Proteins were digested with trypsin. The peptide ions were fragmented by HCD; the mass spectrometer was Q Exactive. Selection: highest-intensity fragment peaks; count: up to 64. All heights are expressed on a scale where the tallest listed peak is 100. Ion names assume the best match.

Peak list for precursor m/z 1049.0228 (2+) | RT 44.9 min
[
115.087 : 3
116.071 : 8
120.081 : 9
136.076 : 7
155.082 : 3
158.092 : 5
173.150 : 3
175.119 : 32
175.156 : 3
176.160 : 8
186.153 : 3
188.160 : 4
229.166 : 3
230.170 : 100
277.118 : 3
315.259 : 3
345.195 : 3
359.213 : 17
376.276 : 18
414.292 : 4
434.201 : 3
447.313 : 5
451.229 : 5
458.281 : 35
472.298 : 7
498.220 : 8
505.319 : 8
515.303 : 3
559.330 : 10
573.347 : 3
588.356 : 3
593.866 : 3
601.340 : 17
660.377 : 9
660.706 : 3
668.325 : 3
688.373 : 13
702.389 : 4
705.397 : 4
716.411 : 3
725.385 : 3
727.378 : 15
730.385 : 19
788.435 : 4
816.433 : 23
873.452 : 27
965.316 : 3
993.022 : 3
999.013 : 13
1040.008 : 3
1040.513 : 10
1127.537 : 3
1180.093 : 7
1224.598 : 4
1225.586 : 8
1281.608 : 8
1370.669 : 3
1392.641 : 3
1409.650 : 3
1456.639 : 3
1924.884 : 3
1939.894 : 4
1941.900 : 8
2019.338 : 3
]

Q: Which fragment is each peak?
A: cleaved tag at 230.170; b1 at 458.281; y1 at 175.119; b5 at 873.452; b4 at 816.433; y5 at 727.378; b3 at 688.373; b2 at 559.330; prec-NH3²⁺ at 1040.513; a3 at 660.377; immonium F at 120.081; y11 at 1281.608; internal PPSSE at 498.220; immonium Y at 136.076; y1-NH3 at 158.092; y3 at 451.229; y10 at 1224.598; a4 at 788.435; internal GP at 155.082; y12-NH3 at 1392.641; b10 at 1370.669; y9 at 1127.537; internal FE at 277.118; prec-H2O²⁺ at 1040.008; y3-NH3 at 434.201

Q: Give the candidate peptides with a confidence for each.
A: {"[+229.1629]-K[+100.0160]TEQGPPSSEYIFER": "90%"}